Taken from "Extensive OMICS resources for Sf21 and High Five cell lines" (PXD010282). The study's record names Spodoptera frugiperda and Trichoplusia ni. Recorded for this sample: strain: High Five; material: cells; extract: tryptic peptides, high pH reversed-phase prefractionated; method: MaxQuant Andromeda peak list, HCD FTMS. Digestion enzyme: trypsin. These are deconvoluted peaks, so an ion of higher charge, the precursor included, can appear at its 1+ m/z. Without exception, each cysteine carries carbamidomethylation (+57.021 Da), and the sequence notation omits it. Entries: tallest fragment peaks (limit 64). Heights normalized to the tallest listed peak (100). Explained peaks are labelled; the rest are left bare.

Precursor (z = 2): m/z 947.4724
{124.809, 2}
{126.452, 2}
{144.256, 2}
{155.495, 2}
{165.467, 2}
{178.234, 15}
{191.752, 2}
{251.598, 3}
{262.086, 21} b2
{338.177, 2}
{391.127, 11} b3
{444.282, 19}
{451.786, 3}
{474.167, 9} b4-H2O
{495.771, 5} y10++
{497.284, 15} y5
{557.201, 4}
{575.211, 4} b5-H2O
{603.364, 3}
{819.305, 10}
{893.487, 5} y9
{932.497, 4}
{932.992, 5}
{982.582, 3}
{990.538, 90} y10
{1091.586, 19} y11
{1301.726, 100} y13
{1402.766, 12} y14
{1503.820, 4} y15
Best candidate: NM(ox)ETTPITPPPTTPPGAR, 90%
From protein: Dedicator of cytokinesis protein 1 isoform X1 (LOC113495489, A0A7E5VP45)
Position in protein: 197-214
Precursor neutral mass: 1892.930 Da
Order not shown by the fragments: N1-M2, P6-I7, P10-T13, P14-R18